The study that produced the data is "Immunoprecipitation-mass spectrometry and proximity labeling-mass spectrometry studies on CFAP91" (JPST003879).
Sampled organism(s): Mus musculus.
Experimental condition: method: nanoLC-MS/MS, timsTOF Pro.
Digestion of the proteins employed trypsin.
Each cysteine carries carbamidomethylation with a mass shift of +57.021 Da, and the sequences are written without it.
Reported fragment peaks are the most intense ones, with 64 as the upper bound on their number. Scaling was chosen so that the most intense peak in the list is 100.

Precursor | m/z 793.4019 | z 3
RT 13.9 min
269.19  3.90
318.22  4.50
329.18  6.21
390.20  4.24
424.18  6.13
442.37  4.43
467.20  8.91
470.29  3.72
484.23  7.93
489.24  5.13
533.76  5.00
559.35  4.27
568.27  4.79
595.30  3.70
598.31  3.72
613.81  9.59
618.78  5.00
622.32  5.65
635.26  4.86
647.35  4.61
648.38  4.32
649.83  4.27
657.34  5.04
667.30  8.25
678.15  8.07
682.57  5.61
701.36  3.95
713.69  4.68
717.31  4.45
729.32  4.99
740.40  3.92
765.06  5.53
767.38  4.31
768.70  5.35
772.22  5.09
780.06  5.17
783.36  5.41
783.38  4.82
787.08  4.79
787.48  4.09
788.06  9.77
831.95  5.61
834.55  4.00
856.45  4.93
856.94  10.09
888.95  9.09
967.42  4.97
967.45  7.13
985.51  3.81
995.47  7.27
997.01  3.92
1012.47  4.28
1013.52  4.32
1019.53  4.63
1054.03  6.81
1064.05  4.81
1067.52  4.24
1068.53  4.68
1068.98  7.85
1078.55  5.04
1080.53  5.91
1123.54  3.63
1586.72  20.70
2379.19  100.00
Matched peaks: 467.20 is b4, 484.23 is y8²⁺, 489.24 is b9-H2O²⁺, 533.76 is y9²⁺, 717.31 is y6, 888.95 is b16²⁺, 967.45 is y8, 995.47 is b9, 1013.52 is y18²⁺, 1068.53 is y19-H2O²⁺, 1123.54 is y10
Candidate: SHQNSIQSLLFGVHLDSNEPR (confident)
Molecular formula: C102H160N32O34
Precursor mass error: +2.7 ppm
Explained intensity: 15%
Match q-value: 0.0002
Source protein: Cilia- and flagella-associated protein 251 (Cfap251, E9Q743)
Protein's organism: Mus musculus
Measured neutral mass: 2377.184 Da
Residues whose order the peaks leave open: S1-Q3, S5-L9, L10-F11, H14-L15, S17-R21